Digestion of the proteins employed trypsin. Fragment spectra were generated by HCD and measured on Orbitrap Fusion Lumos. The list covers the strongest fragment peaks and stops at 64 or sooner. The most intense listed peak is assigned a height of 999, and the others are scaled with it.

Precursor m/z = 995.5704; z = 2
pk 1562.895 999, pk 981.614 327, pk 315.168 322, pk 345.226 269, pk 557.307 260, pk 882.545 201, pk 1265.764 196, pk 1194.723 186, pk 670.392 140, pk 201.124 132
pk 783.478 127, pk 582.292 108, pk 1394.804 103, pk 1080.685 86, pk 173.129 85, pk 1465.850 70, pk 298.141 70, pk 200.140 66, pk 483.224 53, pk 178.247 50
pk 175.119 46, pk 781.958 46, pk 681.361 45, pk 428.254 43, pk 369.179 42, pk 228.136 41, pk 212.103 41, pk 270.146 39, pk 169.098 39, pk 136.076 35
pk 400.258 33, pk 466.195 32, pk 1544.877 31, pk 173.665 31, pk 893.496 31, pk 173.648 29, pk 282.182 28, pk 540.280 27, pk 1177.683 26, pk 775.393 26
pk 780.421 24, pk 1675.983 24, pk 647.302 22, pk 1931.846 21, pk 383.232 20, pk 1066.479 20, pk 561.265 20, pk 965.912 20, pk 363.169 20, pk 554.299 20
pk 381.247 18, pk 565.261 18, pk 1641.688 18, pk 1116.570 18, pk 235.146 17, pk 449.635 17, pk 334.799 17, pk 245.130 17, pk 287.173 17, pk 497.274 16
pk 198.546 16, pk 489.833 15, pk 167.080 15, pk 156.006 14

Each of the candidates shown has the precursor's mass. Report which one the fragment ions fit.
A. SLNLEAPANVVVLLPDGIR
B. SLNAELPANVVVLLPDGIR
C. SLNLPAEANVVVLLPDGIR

C
The number of matched b and y ions is 16 for A, 13 for B and 18 for C.

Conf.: 0.99
Ion assignments:
- y15, 1562.895
- y9, 981.614
- b3, 315.168
- y3, 345.226
- y5, 557.307
- y8, 882.545
- y12, 1265.764
- y11, 1194.723
- y6, 670.392
- b2, 201.124
- y7, 783.478
- int PAEANV, 582.292
- y13, 1394.804
- y10, 1080.685
- a2, 173.129
- y14, 1465.850
- b3-NH3, 298.141
- int LN-CO, 200.140
- int PAEAN, 483.224
- y1, 175.119
- y15 2+, 781.958
- b4, 428.254
- int PAEA, 369.179
- int LN, 228.136
- int PA, 169.098
- a4, 400.258
- y15-H2O, 1544.877
- int LPA, 282.182
- y5-NH3, 540.280
- y16, 1675.983
- a3, 287.173